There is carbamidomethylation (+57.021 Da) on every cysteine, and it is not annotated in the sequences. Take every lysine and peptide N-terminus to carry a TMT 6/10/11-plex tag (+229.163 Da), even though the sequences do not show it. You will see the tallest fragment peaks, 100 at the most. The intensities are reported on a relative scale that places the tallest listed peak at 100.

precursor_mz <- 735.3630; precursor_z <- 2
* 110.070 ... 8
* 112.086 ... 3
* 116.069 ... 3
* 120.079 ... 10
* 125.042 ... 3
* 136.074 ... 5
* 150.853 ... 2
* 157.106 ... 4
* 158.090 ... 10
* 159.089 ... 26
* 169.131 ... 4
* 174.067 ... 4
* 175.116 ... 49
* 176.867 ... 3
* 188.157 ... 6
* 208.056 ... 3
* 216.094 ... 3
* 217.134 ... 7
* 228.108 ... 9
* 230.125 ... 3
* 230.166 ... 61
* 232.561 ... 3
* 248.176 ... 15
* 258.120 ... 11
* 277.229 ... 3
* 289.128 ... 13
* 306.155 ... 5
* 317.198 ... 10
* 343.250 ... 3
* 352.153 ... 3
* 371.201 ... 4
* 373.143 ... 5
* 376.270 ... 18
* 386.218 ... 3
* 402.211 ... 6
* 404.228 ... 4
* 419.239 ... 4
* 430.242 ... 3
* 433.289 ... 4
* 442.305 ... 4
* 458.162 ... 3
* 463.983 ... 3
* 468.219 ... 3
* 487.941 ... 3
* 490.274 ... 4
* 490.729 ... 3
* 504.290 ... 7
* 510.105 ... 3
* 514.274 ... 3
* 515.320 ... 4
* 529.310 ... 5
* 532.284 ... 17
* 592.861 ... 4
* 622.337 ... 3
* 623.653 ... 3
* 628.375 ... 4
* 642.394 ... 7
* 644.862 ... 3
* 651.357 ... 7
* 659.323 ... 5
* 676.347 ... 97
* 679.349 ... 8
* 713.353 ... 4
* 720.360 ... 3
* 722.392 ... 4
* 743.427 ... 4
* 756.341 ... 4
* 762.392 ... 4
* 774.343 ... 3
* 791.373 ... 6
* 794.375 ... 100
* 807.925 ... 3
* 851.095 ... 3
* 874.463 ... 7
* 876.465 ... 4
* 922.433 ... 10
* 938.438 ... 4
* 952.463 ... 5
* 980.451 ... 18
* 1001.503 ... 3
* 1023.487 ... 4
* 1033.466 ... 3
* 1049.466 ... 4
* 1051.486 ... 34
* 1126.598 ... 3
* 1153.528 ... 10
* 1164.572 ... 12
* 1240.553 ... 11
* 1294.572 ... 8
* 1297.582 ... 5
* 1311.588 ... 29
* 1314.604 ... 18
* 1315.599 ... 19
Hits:
1. SSQFDWALMR: very strong, 99%
Formula: C63[13C]4H101N16[15N]O18S
Explained intensity: 65%
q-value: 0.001
Taxon: Mus musculus
Peptide ends: one end was not made by the enzyme
What each peak is:
Imm-R-17 112.086
Imm-F 120.079
y1-18 157.106
y1-17 158.090
Imm-W 159.089
y1 175.116
int(SQ) 216.094
int(WA-28) 230.125
intact tag 230.166
int(WA) 258.120
y2-17 289.128
y2 306.155
b1 317.198
int(WAL) 371.201
int(DWA) 373.143
b2-18 386.218
y3-17 402.211
b2 404.228
y3 419.239
y4 490.274
a3 504.290
b3-18 514.274
b3 532.284
a4 651.357
y5-17 659.323
y5 676.347
b4 679.349
y6-17 774.343
y6 791.373
b5 794.375
y7 938.438
a6 952.463
b6 980.451
a7 1023.487
y8-17 1049.466
b7 1051.486
y9 1153.528
b8 1164.572

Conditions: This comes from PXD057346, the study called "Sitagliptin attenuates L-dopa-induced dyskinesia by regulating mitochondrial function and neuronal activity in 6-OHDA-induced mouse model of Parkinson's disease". Sample species: Mus musculus. Recorded for this sample: run type: fraction series; material: striatum; mixed conditions: vehicle + L-dopa and sitagliptin + L-dopa; fraction: fraction 07. The protease used was trypsin. Note that the data were acquired on Orbitrap Exploris 240 with HCD fragmentation.